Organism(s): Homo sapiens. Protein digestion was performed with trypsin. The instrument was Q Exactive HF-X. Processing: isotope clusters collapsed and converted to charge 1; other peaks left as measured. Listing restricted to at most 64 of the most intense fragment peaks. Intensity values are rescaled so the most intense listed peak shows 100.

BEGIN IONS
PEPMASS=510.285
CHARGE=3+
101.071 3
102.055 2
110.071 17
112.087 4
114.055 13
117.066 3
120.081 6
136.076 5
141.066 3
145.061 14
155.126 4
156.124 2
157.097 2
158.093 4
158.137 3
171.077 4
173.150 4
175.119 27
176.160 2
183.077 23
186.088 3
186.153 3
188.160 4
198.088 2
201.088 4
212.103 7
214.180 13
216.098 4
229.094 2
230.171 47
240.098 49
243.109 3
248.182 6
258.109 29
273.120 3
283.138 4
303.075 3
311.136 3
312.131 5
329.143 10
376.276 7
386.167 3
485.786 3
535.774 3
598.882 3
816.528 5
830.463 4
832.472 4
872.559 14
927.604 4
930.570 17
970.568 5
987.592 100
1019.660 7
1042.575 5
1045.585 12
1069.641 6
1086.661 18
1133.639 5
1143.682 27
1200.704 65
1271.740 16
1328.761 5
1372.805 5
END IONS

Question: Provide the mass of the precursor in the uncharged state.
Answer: First m/z − 1.00728, then × 3: 1527.833 Da.

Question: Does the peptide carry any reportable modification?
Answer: Yes. Modification entry: acetylation on the N-terminus and a TMT 6/10/11-plex tag on K14.

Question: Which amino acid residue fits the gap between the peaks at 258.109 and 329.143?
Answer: The difference is 71.034, which corresponds to alanine (A), residue mass 71.037.

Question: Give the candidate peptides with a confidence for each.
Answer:
- [Acetyl]-ASGAGGVGGGGGGK[TMT6plex]IR 99%

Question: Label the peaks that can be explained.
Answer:
112.087 → immonium R-NH3
114.055 → b1
117.066 → int(SG-CO)
145.061 → int(SG)
157.097 → int(GV)
158.093 → y1-NH3
175.119 → y1
183.077 → b2-H2O
186.088 → int(GAG)
198.088 → int(SGA-H2O)
201.088 → b2
216.098 → int(SGA)
229.094 → int(GGGG)
230.171 → intact tag
240.098 → b3-H2O
243.109 → int(GAGG)
258.109 → b3
273.120 → int(SGAG)
311.136 → b4-H2O
329.143 → b4
386.167 → b5
485.786 → y9-NH3^2
816.528 → y6
930.570 → y8
970.568 → y9-NH3
987.592 → y9
1069.641 → y10-NH3
1086.661 → y10
1143.682 → y11
1200.704 → y12
1271.740 → y13
1328.761 → y14

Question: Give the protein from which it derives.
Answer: Nuclear pore complex protein Nup153 (NUP153, P49790), residues 2 to 17.

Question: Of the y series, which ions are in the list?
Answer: y1, y6, y8, y9, y10, y11, y12, y13 and y14.